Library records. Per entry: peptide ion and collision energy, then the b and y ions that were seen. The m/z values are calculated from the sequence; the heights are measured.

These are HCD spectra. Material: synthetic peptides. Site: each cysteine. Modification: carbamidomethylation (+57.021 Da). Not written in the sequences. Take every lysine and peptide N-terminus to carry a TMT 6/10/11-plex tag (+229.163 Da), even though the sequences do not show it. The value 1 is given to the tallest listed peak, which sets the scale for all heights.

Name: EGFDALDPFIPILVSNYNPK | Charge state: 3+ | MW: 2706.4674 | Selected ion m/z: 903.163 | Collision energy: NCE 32
359.213   0.020 b1
376.276   0.130 y1
473.328   0.740 y2
563.303   0.020 b3
587.371   0.260 y3
678.330   0.120 b4
687.403   0.090 y10(2+)
749.367   0.140 b5
750.435   0.140 y4
862.451   0.180 b6
864.478   0.170 y5
951.510   0.370 y6
977.478   1.000 b7
1050.578   0.200 y7
1074.531   0.020 b8
1146.628   0.020 y18(2+)
1163.662   0.070 y8
1221.599   0.380 b9
1276.746   0.030 y9
1334.683   0.460 b10
1373.799   0.260 y10
1544.820   0.020 b12

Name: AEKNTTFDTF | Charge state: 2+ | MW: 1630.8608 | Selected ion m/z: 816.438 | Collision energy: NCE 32
166.086   0.010 y1
267.134   0.020 y2
301.207   0.020 b1
430.250   0.040 b2
501.803   0.070 b5(2+)
552.327   0.150 b6(2+)
625.861   0.100 b7(2+)
683.374   1.000 b8(2+)
733.898   0.170 b9(2+)
787.508   0.010 b3
901.551   0.020 b4
1002.598   0.010 b5
1103.646   0.010 b6
1202.625   0.020 y8
1331.668   0.020 y9
1365.741   0.020 b8

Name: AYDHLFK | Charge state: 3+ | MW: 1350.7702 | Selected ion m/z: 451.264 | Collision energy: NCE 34
301.207   0.060 b1
358.682   0.730 b4(2+)
376.276   0.340 y1
387.247   0.050 y4(2+)
415.224   0.040 b5(2+)
464.271   0.080 b2
488.758   0.010 b6(2+)
523.344   1.000 y2
579.298   0.680 b3
636.428   0.400 y3
716.357   0.190 b4